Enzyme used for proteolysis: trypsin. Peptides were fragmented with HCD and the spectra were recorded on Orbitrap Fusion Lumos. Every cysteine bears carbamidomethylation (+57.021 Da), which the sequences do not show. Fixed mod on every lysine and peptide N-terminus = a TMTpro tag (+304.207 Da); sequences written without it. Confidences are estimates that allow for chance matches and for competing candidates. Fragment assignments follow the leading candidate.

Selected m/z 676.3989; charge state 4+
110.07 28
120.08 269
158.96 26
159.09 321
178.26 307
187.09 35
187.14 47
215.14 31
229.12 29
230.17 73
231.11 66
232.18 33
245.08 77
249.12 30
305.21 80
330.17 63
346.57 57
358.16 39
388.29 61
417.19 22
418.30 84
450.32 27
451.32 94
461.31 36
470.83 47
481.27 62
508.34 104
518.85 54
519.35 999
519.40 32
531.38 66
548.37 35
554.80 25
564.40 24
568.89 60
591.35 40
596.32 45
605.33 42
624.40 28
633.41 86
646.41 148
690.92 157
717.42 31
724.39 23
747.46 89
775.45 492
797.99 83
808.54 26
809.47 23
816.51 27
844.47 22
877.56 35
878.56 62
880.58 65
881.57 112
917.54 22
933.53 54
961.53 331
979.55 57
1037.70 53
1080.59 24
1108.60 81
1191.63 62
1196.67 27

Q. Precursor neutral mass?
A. 2701.566 Da, the result of (m/z minus 1.00728) times 4.

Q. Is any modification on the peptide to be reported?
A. No.

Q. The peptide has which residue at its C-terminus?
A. Lysine (K).

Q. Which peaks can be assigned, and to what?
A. 120.08 = F immonium; 159.09 = W immonium; 187.14 = internal TL-28; 215.14 = internal TL; 229.12 = internal LD; 231.11 = internal FT-18; 245.08 = internal DE; 249.12 = internal FT; 305.21 = cleaved tag; 330.17 = internal TLD; 346.57 = y(4)^3; 358.16 = internal LDE; 418.30 = b(1); 451.32 = y(1); 470.83 = y(3)^2; 508.34 = y(2); 519.35 = y(4)^2; 531.38 = b(2); 568.89 = y(5)^2; 624.40 = y(6)-18^2; 633.41 = y(6)^2; 646.41 = b(3); 690.92 = y(7)^2; 747.46 = y(8)^2; 775.45 = b(4); 797.99 = y(9)^2; 933.53 = a(5); 961.53 = b(5); 1037.70 = y(4); 1108.60 = b(6); 1191.63 = b(7)-18

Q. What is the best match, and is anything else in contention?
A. LLDEWFTLDEVPKGK
Confidence: 0.99